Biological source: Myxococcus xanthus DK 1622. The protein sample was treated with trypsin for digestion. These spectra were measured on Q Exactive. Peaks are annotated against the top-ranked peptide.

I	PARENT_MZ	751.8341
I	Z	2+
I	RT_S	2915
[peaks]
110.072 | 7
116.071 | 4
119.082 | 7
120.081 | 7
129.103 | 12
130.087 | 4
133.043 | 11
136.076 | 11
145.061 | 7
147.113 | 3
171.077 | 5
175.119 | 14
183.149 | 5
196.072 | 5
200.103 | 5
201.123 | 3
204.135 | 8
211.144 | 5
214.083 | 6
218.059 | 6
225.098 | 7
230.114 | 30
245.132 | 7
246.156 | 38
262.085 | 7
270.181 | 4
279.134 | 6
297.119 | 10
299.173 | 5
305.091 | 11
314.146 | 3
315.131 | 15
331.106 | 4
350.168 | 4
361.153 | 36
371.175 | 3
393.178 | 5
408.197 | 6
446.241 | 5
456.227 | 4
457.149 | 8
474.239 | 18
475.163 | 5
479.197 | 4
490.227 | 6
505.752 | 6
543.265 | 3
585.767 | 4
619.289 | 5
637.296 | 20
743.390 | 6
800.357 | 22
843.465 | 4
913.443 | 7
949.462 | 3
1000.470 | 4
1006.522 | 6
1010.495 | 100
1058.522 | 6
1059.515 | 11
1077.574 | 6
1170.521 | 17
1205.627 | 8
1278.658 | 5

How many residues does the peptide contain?
Its length is 13 residues.

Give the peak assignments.
1010.495 [y8], 246.156 [y2], 800.357 [y6], 637.296 [y5], 1170.521 [y9], 315.131 [b4-H2O], 175.119 [y1], 136.076 [imm. Y], 133.043 [imm. C(cam)], 145.061 [b2], 913.443 [y7], 120.081 [imm. F], 262.085 [internal-TC(+57.02)], 214.083 [b3-H2O], 490.227 [y4], 505.752 [y8++], 619.289 [y5-H2O], 211.144 [internal-PL], 183.149 [internal-PL-CO], 475.163 [b5-H2O], 585.767 [y9++], 371.175 [internal-C(+57.02)PL]

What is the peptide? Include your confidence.
GSSTC(+57.02)PLYFEDAR (confidence 0.99)

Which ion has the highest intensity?
m/z 1010.495 is identified as y8, representing the last 8 residues (PLYFEDAR), charge 1+.